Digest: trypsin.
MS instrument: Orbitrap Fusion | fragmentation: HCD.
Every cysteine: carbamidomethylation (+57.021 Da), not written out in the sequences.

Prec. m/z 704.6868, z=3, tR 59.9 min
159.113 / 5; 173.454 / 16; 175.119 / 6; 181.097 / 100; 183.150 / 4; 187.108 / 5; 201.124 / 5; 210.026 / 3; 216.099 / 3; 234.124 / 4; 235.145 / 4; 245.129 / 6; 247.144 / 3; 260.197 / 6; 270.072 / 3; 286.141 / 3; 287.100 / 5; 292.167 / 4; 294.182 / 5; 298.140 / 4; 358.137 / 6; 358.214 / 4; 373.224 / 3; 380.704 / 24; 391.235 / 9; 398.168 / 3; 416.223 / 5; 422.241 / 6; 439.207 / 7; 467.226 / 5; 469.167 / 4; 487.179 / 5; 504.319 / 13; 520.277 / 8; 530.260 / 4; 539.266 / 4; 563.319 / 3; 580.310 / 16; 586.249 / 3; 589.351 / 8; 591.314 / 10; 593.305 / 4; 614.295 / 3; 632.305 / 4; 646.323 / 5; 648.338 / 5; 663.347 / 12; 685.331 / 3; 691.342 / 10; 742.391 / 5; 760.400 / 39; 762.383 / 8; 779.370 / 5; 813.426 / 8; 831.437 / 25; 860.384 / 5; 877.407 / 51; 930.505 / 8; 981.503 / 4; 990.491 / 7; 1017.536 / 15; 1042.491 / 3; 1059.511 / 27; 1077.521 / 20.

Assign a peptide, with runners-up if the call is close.
KYVEAGNDLNIAPM(+15.99)GTGAFK (prob. 99%)

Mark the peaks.
m/z 216.099: GTG internal
m/z 287.100: GND internal
m/z 292.167: b2
m/z 294.182: y2
m/z 358.137: AGND internal
m/z 373.224: b3-H2O
m/z 391.235: b3
m/z 422.241: y4
m/z 439.207: b8²⁺
m/z 520.277: b4
m/z 563.319: a5
m/z 580.310: y6
m/z 591.314: b5
m/z 648.338: b6
m/z 663.347: y7-CH4SO
m/z 760.400: y8-CH4SO
m/z 762.383: b7
m/z 831.437: y9-CH4SO
m/z 860.384: b8-NH3
m/z 877.407: b8
m/z 990.491: b9

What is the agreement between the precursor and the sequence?
The theoretical value, m/z 704.6859, yields a relative error of +1.3 ppm.

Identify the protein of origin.
ABC transporter substrate-binding protein (DNF10_07900, A0A323TU66), residues 168 to 187.

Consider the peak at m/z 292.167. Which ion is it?
The peak at m/z 292.167 belongs to b2, i.e. the first 2 residues (KY), charge 1+.